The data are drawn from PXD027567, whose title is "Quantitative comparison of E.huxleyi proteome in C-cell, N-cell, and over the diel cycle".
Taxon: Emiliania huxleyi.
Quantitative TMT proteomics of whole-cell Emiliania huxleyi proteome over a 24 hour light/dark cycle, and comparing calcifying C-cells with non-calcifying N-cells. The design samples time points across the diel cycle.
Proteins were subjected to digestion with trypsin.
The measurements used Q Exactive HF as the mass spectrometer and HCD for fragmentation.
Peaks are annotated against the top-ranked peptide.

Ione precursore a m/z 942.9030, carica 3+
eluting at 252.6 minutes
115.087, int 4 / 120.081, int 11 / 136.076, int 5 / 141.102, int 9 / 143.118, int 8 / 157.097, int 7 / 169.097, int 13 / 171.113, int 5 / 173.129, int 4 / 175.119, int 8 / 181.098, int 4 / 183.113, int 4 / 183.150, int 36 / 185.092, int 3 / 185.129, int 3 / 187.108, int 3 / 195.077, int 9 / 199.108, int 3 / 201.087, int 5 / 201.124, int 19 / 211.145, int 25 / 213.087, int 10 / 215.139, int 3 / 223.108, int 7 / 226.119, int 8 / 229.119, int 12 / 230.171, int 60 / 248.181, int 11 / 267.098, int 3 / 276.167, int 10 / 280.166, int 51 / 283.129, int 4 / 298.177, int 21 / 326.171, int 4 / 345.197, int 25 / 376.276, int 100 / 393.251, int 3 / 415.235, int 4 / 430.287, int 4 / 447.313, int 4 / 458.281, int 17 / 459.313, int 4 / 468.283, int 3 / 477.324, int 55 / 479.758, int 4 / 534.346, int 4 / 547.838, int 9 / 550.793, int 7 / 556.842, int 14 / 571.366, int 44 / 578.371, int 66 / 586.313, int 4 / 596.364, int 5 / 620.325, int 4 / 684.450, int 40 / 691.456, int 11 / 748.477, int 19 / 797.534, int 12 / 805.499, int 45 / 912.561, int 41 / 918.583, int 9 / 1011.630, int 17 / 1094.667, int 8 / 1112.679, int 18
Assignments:
376.28: y1 +K[+229.1629]
477.32: y2 +T
578.37: y3 +T
691.46: y4 +I
748.48: y5 +G
805.50: y6 +G
918.58: y7 +L
345.20: b1 +[+229.1629]-D
458.28: b2 +I
571.37: b3 +L
684.45: b4 +L
797.53: b5 +L
912.56: b6 +D
1011.63: b7 +V
1112.68: b8 +T
459.31: y2-H2O
1094.67: b8-H2O
430.29: a2
143.12: internal-LG-CO
157.10: internal-GV
171.11: internal-LG
173.13: internal-VT-CO
181.10: internal-TP-H2O
183.11: internal-VT-H2O
183.15: internal-PL-CO
199.11: internal-TP
201.12: internal-VT
211.15: internal-PL
215.14: internal-TL
229.12: internal-LD
280.17: internal-VTP-H2O
298.18: internal-VTP
468.28: internal-PLSLG
230.17: intact tag
Call: [+229.1629]-DILLLDVTPLSLGVETLGGITTK[+229.1629]
Probability correct: 99%
Mods: a TMT 6/10/11-plex tag on the N-terminus and a TMT 6/10/11-plex tag on K23; Error: +3.6 ppm; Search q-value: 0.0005; Taxon: Emiliania huxleyi